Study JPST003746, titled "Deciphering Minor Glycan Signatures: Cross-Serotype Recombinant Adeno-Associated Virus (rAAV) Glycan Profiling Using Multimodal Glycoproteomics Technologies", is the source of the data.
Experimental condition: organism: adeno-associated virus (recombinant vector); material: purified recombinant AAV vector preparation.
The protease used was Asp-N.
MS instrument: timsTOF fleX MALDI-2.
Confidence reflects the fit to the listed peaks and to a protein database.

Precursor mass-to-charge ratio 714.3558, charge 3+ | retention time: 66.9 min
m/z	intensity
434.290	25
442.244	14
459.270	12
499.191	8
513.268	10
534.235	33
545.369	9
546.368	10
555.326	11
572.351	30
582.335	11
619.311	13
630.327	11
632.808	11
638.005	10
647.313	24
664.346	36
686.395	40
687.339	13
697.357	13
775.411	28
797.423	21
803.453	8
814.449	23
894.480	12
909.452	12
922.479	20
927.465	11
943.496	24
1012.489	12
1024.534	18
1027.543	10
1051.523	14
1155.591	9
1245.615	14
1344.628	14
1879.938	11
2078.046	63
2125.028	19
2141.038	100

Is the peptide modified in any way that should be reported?
Affirmative: oxidation on M9.

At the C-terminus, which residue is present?
V, valine.

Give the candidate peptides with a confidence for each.
DDFRIKFEM[+15.9949]EQNLRQGV
Probability: 99%

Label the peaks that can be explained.
459.270 y4, 572.351 y5, 686.395 y6, 814.449 y7, 943.496 y8, 534.235 b4, 647.313 b5, 775.411 b6, 922.479 b7, 1051.523 b8, 1012.489 b16²⁺, 442.244 y4-NH3, 555.326 y5-NH3, 797.423 y7-NH3, 894.480 a7, 2141.038 precursor

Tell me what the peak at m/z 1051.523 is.
m/z: 1051.523 | Ion: b8 | Description: the first 8 residues (DDFRIKFE), charge 1+

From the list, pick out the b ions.
b4, b5, b6, b7, b8 and b16.